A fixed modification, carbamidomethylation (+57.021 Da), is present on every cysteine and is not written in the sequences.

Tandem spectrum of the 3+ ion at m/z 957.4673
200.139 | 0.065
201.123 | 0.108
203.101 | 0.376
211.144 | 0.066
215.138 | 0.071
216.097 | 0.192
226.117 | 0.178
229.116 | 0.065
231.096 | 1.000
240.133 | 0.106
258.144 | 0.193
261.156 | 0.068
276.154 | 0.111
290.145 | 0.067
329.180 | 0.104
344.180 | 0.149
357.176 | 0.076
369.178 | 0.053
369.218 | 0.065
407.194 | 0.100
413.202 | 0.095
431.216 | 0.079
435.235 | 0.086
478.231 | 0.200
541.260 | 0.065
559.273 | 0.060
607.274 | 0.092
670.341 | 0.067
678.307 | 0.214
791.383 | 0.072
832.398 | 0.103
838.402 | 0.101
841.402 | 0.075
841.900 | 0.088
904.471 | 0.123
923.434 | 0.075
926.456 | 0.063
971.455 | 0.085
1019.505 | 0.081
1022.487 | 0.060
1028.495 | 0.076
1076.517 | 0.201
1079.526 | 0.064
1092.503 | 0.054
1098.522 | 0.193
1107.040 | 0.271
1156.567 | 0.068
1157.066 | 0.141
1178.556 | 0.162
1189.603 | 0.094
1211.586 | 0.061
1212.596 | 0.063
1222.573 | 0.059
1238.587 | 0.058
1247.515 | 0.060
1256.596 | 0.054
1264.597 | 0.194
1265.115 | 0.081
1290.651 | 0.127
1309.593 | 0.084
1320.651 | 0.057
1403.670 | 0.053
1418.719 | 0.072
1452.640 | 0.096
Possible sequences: {"TEISQVGTISANNDKTIGDLIAEAMEK and a sodium ion in place of a proton (+21.982 Da), position not fixed by the fragments": "fairly high"}
Neutral mass: 2869.380 Da
Explained peaks: int. IS (201.123), a2 (203.101), int. TI (215.138), int. SQ (216.097), int. DL (229.116), b2 (231.096), y2-H2O (258.144), y2 (276.154), int. ISQ (329.180), b3 (344.180), y3 (407.194), b4-H2O (413.202), b4 (431.216), y4 (478.231), b5-H2O (541.260), b5 (559.273), y5 (607.274), y6 (678.307), y7 (791.383), b16-H2O^2 (832.398), b16^2 (841.402), b16^2+i (841.900), y8 (904.471), b18^2 (926.456), y18^2 (971.455), y9 (1019.505), y10 (1076.517), y21-NH3^2 (1098.522), y21^2 (1107.040), y22^2 (1156.567), y22^2+i (1157.066), y11 (1189.603), y23-H2O^2 (1211.586), y12 (1290.651), y25^2 (1320.651), b14 (1452.640)

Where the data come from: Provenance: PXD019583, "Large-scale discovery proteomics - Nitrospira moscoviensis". The sample under study is from Nitrospira moscoviensis. The sample: run type: fraction series; strain: M-1; genome: NZ_CP011801.1; material: cells; medium: NOB mineral salts medium with nitrite; setting: membrane bioreactor, steady state; extract: soluble protein fraction, high pH reversed-phase fractionated; fraction: high pH fraction 6. Digested with trypsin. Acquired on Q Exactive.